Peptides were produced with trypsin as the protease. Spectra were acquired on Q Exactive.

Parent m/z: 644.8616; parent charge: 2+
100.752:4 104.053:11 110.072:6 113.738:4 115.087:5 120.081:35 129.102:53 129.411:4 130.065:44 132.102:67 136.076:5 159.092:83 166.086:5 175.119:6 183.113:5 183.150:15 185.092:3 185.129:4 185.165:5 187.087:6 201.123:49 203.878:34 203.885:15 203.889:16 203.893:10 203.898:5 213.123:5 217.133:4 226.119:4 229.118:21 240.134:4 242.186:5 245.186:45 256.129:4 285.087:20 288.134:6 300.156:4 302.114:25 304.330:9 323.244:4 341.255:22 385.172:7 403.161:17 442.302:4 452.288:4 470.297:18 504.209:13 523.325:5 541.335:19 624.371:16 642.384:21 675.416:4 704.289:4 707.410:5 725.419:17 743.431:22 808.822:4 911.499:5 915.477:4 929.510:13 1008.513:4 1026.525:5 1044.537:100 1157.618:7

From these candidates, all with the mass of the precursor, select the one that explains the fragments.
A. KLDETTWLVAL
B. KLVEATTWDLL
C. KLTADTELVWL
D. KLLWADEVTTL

B, sequence KLVEATTWDLL. Matched b and y ion counts: 3 for A, 11 for B, 3 for C and 3 for D.

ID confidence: 0.99
Annotation: 132.102: y1; 159.092: imm W; 201.123: int. VE-CO; 229.118: int. VE; 242.186: b2; 245.186: y2; 288.134: int. TW; 300.156: int. VEA; 302.114: int. WD; 323.244: b3-H2O; 341.255: b3; 403.161: int. TWD; 442.302: a4; 452.288: b4-H2O; 470.297: b4; 504.209: int. TTWD; 523.325: b5-H2O; 541.335: b5; 624.371: b6-H2O; 642.384: b6; 725.419: b7-H2O; 743.431: b7; 911.499: b8-H2O; 929.510: b8; 1026.525: b9-H2O; 1044.537: b9; 1157.618: b10